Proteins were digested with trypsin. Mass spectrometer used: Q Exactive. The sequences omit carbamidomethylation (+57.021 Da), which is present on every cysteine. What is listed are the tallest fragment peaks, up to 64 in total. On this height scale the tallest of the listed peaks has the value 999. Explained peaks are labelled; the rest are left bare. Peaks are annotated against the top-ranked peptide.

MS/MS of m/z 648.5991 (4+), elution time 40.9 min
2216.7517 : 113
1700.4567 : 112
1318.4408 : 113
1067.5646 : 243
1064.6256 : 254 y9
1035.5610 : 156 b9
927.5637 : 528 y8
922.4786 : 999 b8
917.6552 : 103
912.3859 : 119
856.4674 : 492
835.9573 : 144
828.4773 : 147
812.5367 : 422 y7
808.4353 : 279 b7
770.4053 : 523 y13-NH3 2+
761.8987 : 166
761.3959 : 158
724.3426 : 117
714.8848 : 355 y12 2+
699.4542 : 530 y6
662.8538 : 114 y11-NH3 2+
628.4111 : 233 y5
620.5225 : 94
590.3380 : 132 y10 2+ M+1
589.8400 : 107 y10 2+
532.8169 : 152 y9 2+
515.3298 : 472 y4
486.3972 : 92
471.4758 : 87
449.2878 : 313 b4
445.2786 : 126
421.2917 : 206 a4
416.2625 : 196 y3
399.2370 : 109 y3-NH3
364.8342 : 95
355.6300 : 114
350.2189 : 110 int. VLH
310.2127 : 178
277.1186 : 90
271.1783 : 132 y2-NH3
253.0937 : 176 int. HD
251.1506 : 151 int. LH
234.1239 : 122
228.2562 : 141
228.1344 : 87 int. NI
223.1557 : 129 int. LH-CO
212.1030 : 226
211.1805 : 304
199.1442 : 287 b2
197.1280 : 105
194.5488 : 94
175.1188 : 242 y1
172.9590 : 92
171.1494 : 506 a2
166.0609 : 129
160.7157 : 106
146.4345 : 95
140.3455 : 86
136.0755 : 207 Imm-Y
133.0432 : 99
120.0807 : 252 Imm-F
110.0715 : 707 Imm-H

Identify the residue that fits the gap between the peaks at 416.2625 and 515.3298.
A difference of 99.0673 is observed; it matches valine (V), residue mass 99.0684.

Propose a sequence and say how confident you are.
VVLHPDFNIQSYNHDIALVQLR
Confidence: high
Other possibilities: nothing close

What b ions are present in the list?
b2, b4, b7, b8 and b9.